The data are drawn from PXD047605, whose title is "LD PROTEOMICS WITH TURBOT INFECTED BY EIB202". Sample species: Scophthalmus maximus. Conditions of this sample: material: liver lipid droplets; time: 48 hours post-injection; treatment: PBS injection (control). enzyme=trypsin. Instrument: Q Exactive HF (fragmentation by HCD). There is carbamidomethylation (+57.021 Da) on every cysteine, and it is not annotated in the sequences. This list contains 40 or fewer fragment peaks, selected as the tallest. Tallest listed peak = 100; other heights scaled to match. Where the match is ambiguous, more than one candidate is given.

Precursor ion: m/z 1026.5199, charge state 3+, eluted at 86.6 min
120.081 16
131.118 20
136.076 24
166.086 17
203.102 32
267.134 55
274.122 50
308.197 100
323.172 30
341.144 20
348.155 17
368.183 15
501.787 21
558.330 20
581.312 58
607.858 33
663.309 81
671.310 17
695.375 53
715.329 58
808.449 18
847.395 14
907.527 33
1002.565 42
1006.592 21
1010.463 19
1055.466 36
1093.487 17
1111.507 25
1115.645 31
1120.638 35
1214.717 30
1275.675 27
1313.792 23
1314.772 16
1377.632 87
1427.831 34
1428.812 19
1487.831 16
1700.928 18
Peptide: LCPPIPGQALLDLVVNPPQPNEPSYTTF (confidence 0.90)
Precursor mass error: -6.5 ppm | Bonds covered: 10 of 27 | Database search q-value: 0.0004 | Neutral mass: 3076.538 Da | Termini: one end was not made by the enzyme | Residues whose order the peaks leave open: L1-C2, P3-I5, P6-D12, L13-V14, V15-N16, P17-Q19, P20-E22, P23-Y25
Labelled peaks: {"308.197": "PPI internal", "1377.632": "y12", "663.309": "PPQPNE internal", "581.312": "b5", "715.329": "y6", "267.134": "y2", "274.122": "b2", "1055.466": "y9", "323.172": "PPQ internal", "1275.675": "b12", "136.076": "Y immonium", "341.144": "PNE internal", "1700.928": "b16", "166.086": "y1", "348.155": "PSY internal", "120.081": "F immonium", "1487.831": "b14", "368.183": "y3"}